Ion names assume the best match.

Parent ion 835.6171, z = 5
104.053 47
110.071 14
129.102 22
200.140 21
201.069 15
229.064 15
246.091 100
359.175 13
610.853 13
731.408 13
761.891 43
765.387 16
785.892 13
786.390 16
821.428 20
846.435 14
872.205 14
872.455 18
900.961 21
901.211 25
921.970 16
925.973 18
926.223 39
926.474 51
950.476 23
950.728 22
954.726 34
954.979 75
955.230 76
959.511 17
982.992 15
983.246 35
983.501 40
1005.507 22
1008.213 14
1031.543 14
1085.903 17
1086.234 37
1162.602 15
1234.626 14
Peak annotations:
731.408: y7
846.435: y8
959.511: y9
1031.543: y28^3+
1085.903: y29^3+
246.091: b2
359.175: b3
129.102: y1-H2O
229.064: b2-NH3
104.053: imm M
110.071: imm H
1086.234: y29^3+ M+1
Shortlist:
- MNIDTDTQYAFTRPIVSHMCEHINGVLKIDGEVGNKK (confidence 60%)

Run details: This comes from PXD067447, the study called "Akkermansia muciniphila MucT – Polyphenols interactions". Sampled organism(s): Akkermansia muciniphila ATCC BAA-835. Sample details: strain: MucT (ATCC BAA-835); material: cells; medium: basal medium; treatment: vehicle control; time: 12 h. Digest: trypsin. The instrument was Orbitrap Exploris 480, and the fragmentation method was HCD.